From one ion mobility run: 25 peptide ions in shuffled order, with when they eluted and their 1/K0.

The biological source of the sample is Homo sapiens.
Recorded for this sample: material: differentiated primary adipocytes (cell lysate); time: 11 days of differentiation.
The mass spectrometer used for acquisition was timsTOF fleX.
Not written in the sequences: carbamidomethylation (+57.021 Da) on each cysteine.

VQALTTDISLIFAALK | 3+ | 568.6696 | 80.7 min | 0.823
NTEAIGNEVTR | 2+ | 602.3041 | 6.9 min | 0.886
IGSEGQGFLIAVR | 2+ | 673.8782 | 43.5 min | 0.941
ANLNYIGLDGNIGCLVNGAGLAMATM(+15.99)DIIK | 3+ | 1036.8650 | 79.9 min | 1.213
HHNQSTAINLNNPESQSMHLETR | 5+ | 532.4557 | 18.1 min | 0.821
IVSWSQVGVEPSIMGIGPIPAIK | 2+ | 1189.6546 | 77.7 min | 1.248
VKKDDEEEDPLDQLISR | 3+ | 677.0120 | 38.9 min | 0.845
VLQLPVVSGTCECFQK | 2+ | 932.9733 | 46.4 min | 1.110
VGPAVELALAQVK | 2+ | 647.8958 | 46.3 min | 0.947
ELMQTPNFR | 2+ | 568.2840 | 27.4 min | 0.865
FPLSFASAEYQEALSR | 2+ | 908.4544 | 58.9 min | 1.088
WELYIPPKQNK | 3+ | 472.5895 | 31.0 min | 0.844
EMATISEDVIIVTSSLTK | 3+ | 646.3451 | 80.0 min | 0.891
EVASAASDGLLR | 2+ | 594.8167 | 20.4 min | 0.878
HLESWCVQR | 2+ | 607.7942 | 12.2 min | 0.894
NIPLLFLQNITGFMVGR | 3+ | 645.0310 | 81.0 min | 0.885
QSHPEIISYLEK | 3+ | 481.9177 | 33.5 min | 0.857
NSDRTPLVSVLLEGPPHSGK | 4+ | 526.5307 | 44.4 min | 0.817
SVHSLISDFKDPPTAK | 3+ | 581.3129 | 28.2 min | 0.888
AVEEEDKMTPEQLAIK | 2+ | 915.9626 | 24.5 min | 1.085
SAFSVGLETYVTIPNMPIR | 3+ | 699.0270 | 73.7 min | 0.945
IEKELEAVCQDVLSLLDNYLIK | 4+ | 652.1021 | 80.9 min | 0.912
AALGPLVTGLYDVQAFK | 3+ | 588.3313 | 72.6 min | 0.836
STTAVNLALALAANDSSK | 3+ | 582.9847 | 56.4 min | 0.879
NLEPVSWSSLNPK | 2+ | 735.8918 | 42.6 min | 1.007